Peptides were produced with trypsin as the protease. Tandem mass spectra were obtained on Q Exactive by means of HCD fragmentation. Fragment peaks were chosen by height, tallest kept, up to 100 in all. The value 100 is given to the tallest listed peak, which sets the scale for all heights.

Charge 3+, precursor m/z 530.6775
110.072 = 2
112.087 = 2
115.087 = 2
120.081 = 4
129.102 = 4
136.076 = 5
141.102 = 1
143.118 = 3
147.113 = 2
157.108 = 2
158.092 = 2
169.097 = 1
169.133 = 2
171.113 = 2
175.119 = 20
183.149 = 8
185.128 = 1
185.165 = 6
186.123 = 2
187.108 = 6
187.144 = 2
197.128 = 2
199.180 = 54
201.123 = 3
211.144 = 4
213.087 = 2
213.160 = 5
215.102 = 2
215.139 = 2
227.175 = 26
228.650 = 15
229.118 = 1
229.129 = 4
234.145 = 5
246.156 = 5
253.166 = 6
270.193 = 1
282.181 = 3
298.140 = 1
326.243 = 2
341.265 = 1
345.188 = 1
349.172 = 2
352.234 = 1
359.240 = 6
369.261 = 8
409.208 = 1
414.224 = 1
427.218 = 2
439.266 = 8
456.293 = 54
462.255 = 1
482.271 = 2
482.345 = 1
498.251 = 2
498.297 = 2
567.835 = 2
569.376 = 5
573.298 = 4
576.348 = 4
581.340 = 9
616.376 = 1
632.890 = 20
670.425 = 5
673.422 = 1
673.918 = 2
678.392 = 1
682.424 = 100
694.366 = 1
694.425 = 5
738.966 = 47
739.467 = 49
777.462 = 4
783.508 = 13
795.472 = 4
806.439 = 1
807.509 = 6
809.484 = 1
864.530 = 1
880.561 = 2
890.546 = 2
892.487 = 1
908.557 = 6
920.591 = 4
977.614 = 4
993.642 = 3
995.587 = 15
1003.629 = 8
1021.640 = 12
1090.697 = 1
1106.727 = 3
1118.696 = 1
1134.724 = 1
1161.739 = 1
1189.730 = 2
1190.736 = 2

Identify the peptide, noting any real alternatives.
ILVLRPDLTIPIAR, probability 99%

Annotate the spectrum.
175.119 → y1
246.156 → y2
359.240 → y3
456.293 → y4
228.650 → y4++
569.376 → y5
670.425 → y6
783.508 → y7
995.587 → y9
498.297 → y9++
576.348 → y10++
632.890 → y11++
682.424 → y12++
738.966 → y13++
227.175 → b2
326.243 → b3
807.509 → b7
920.591 → b8
1021.640 → b9
1134.724 → b10
157.108 → y1-H2O
158.092 → y1-NH3
229.129 → y2-NH3
439.266 → y4-NH3
567.835 → y10-NH3++
673.422 → y12-H2O++
1003.629 → b9-H2O
199.180 → a2
993.642 → a9
1106.727 → a10
183.149 → int IP-CO
185.128 → int IA
185.165 → int LV-CO
187.144 → int LT-CO
197.128 → int LT-H2O
201.123 → int DL-CO
211.144 → int IP
213.087 → int PD
213.160 → int LV
215.139 → int LT
229.118 → int DL
270.193 → int LR
282.181 → int PIA
369.261 → int VLR
427.218 → int PDLT
482.271 → int LRPD
482.345 → int LVLR
112.087 → immonium R-NH3
739.467 → y13++ isotope

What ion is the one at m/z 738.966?
Assignment for m/z 738.966: y13++, i.e. the last 13 residues (LVLRPDLTIPIAR), charge 2+.